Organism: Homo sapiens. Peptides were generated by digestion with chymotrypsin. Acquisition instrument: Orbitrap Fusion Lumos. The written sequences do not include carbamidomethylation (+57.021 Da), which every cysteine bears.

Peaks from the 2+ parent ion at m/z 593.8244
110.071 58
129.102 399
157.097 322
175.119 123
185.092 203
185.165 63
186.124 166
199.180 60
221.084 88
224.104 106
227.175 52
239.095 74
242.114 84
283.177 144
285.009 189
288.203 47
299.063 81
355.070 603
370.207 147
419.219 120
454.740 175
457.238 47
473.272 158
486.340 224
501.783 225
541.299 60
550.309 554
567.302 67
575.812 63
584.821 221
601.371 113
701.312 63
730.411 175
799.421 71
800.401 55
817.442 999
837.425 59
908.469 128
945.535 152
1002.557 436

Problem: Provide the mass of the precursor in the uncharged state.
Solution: 1185.634 Da [(m/z − 1.00728) × 2].

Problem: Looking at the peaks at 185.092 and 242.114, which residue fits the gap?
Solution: The residue mass of glycine (G) is 57.021, which matches the gap of 57.022.

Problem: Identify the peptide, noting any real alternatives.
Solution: SPGKSEDVVLR
Probability correct: 99%
Not ruled out: none close

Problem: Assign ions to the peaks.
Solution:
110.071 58 unknown
129.102 399 unknown
157.097 322 a2+
175.119 123 y1+
185.092 203 b2+
185.165 63 unknown
186.124 166 internal GK
199.180 60 unknown
221.084 88 unknown
224.104 106 b3-H2O+
227.175 52 unknown
239.095 74 unknown
242.114 84 b3+
283.177 144 internal PGK
285.009 189 unknown
288.203 47 y2+
299.063 81 unknown
355.070 603 unknown
370.207 147 b4+
419.219 120 unknown
454.740 175 unknown
457.238 47 b5+
473.272 158 y8++
486.340 224 y4+
501.783 225 y9++
541.299 60 y10-H2O++
550.309 554 y10++
567.302 67 unknown
575.812 63 unknown
584.821 221 precursor-H2O++
601.371 113 y5+
701.312 63 b7+
730.411 175 y6+
799.421 71 unknown
800.401 55 unknown
817.442 999 y7+
837.425 59 unknown
908.469 128 unknown
945.535 152 y8+
1002.557 436 y9+

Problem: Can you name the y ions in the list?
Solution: y1, y2, y4, y5, y6, y7, y8, y9 and y10.

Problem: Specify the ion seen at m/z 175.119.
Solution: m/z 175.119 is identified as y1+, representing the last residue (R), charge 1+.

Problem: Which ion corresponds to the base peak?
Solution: That's y7+ at m/z 817.442, in other words the last 7 residues (SEDVVLR), charge 1+.

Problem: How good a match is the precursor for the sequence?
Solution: Compared with the calculated m/z (593.8250), the error amounts to -0.9 ppm.